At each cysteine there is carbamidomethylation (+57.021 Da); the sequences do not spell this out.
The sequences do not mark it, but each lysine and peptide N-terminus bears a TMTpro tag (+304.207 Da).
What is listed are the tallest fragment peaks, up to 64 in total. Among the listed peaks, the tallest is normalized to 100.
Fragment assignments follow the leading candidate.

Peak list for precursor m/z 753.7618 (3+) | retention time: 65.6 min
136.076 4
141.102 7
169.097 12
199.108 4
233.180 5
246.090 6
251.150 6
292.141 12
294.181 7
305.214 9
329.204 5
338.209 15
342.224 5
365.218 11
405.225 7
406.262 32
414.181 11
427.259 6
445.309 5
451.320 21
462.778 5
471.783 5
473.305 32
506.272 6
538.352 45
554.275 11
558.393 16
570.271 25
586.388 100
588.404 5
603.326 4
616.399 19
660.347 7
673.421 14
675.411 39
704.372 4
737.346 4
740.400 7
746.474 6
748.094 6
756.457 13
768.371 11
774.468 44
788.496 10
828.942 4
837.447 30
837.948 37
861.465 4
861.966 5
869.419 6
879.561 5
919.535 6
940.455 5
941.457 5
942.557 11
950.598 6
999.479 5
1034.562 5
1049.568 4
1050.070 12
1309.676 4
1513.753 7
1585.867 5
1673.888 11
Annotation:
y1 451.320
y2 538.352
y3 675.411
y3++ 338.209
y4 788.496
y5 919.535
y6 1034.562
y9 1309.676
y11++ 740.400
y13 1673.888
y13++ 837.447
b2 473.305
b3 586.388
b6 879.561
b7 950.598
b14++ 861.465
y3-H2O++ 329.204
a2 445.309
a3 558.393
internal LH 251.150
internal PPV 294.181
internal PPVA 365.218
tag ion 305.214
y13++ 13C 837.948
b14++ 13C 861.966
Candidate: PAIPPVASSTDMLHSK - 99%
Mods: only the fixed ones; Calculated monoisotopic mass: 2258.2590 Da; Precursor mass error: +2.0 ppm; Intensity explained: 55%; Bond coverage: 11 of 15; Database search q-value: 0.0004; Protein match: Cytoskeleton-associated protein 5 (Ckap5, A2AGT5); Protein positions: 1966-1981; Species: Mus musculus; Observed mass: 2258.264 Da; Order not shown by the fragments: P1-A2, S8-T10

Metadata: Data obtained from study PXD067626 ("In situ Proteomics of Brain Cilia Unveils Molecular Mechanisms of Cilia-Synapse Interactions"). The sample was obtained from Mus musculus. Experimental condition: extract: streptavidin-enriched biotinylated proteins; fraction: fraction 8. Enzyme: trypsin. Peptide fragmentation: HCD.